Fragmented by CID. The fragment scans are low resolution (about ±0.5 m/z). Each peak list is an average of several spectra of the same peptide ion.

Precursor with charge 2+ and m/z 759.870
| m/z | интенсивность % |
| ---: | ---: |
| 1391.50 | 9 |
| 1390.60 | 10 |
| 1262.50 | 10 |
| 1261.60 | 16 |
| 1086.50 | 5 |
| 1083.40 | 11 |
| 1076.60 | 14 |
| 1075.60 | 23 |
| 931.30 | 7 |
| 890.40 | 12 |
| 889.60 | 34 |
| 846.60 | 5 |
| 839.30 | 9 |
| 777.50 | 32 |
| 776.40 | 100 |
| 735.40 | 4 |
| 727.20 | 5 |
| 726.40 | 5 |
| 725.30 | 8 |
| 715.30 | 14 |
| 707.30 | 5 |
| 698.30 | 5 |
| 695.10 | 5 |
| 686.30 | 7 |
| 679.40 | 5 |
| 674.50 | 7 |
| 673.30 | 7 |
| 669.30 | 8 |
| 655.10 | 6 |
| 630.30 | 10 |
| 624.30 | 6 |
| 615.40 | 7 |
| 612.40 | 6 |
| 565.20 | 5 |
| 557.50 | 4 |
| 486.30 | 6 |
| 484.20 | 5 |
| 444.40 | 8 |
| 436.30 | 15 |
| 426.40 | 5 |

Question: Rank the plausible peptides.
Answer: {"KEGEWIPNEFGGR": "99%"}

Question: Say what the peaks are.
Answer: 436.30 is y4+; 444.40 is b4+; 565.20 is y5+; 612.40 is b5-H2O+; 630.30 is b5+; 679.40 is y6+; 725.30 is b6-H2O+; 776.40 is y7+; 777.50 is y7+ iso1; 889.60 is y8+; 890.40 is y8+ iso1; 1075.60 is y9+; 1076.60 is y9+ iso1; 1083.40 is b9+; 1261.60 is y11+; 1262.50 is y11+ iso1; 1390.60 is y12+; 1391.50 is y12+ iso1

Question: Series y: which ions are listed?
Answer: y4, y5, y6, y7, y8, y9, y11 and y12.

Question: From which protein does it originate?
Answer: 1,4-alpha-glucan branching enzyme GlgB (glgB, P07762), residues 418 to 430.

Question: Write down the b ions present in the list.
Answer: b4, b5 and b9.

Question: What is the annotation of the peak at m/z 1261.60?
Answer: m/z: 1261.60 | Ion: y11+ | Description: the last 11 residues (GEWIPNEFGGR), charge 1+